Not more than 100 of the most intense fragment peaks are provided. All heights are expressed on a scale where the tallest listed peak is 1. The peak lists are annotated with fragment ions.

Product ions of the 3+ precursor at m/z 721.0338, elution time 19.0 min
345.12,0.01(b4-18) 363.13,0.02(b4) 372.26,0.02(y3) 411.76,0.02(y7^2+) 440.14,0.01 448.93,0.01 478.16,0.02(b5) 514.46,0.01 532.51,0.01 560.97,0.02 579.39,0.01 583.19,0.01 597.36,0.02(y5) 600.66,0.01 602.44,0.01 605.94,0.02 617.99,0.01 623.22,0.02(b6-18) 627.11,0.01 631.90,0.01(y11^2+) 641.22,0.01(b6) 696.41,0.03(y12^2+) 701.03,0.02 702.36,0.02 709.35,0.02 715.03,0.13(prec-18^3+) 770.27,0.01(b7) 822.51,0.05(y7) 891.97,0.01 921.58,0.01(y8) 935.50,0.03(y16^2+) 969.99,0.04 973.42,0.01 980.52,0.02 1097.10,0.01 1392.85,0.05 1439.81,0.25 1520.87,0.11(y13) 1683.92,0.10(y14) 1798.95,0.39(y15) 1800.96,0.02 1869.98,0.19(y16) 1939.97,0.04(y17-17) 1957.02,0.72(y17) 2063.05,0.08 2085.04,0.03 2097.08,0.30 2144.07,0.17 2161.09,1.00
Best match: GM[+15.9949]SADYEEILDVPKPQKPK
Match probability: 0.99
PTMs: oxidation on M2
Monoisotopic mass: 2160.0773 Da
Share of listed intensity explained: 47%
Backbone bonds with an ion: 11 of 18
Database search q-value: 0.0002
Protein match: Zinc finger CCHC domain-containing protein 9 (ZCCHC9, Q8N567)
Position in protein: 244-262
Taxon: Homo sapiens
Neutral mass: 2160.080 Da

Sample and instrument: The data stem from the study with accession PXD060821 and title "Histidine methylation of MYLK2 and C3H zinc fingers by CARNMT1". The study covers Caenorhabditis elegans and Homo sapiens. Conditions of this sample: strain: Flp-In T-REx 293 (HEK293-derived). Digest: trypsin. Data acquired on timsTOF Pro.